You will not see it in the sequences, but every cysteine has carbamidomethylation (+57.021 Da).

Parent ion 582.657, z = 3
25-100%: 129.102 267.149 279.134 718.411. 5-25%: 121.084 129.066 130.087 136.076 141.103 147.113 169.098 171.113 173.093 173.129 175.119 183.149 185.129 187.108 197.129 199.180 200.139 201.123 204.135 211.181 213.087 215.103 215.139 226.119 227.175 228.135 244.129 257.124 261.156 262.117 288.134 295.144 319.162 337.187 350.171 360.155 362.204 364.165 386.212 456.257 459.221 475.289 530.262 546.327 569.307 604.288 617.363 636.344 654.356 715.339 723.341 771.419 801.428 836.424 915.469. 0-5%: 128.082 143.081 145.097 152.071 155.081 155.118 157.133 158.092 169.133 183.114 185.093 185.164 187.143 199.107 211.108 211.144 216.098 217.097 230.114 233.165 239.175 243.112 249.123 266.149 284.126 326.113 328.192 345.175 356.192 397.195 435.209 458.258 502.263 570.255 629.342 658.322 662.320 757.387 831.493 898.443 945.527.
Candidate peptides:
  KGAAGAPTFNITAAITNK (prob. 0.99)
PTMs: none; Backbone bonds with an ion: 11 of 17; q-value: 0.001; Termini: one end was not made by the enzyme
Annotated peaks: [(129.102, "y1-H2O"), (130.087, "y1-NH3"), (147.113, "y1"), (169.098, "b2-NH3"), (173.093, "y3-NH3^2+"), (226.119, "internal GAP"), (244.129, "y2-NH3"), (257.124, "internal GAAG"), (261.156, "y2"), (345.175, "y3-NH3"), (362.204, "y3"), (456.257, "b6"), (458.258, "y4-NH3"), (475.289, "y4"), (546.327, "y5"), (617.363, "y6"), (636.344, "b14^2+"), (654.356, "b8"), (718.411, "y7"), (801.428, "b9"), (831.493, "y8"), (898.443, "b10-NH3"), (915.469, "b10"), (945.527, "y9")]

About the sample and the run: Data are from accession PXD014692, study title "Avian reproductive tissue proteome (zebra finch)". The specimen is from Taeniopygia guttata. Peptides were produced with trypsin as the protease. Instrument used: Q Exactive. Fragmentation used: HCD.